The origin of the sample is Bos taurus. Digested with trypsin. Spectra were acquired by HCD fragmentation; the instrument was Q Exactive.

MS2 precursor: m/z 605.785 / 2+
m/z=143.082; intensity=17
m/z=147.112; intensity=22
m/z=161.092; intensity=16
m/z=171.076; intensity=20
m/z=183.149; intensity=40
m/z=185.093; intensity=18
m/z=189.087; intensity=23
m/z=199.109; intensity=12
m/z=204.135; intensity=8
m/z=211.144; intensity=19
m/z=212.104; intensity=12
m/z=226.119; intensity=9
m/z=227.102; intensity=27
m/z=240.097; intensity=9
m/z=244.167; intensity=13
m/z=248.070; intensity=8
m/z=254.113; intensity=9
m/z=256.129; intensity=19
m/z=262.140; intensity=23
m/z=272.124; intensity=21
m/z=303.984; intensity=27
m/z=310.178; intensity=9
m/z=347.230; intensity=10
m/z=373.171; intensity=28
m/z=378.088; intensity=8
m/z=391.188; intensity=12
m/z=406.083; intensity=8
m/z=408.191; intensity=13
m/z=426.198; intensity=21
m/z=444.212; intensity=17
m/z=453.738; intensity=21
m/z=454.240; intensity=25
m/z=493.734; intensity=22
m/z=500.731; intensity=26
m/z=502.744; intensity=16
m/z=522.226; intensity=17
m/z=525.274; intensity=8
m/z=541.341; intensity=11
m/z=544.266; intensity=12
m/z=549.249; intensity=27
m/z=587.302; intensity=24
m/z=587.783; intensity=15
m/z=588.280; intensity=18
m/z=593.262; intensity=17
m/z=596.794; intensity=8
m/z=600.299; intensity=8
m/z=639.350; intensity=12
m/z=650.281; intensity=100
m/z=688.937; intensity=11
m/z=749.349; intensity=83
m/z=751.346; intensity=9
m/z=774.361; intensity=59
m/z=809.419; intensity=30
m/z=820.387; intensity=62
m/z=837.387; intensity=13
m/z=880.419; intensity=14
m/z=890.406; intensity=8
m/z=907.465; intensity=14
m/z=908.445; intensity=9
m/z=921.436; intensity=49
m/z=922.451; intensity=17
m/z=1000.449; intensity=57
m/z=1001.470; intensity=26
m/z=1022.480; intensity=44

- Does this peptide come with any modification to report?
  No, none.

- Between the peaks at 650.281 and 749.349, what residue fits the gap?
  Here the gap is 99.068, a match for valine (V) with its residue mass of 99.068.

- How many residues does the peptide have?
  A total of 12 residues.

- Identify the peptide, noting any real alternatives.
  STTTAVGAMEDK (99%)

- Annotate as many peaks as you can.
  y6 = 650.281, y7 = 749.349, b9 = 820.387, y9 = 921.436, y10 = 1022.480, b4-H2O = 373.171, b2 = 189.087, y2 = 262.140, y1 = 147.112, b3-H2O = 272.124, b2-H2O = 171.076, y5 = 593.262, y4 = 522.226, b5-H2O = 444.212, a2 = 161.092, y10-H2O^2 = 502.744, b4 = 391.188, b7-H2O = 600.299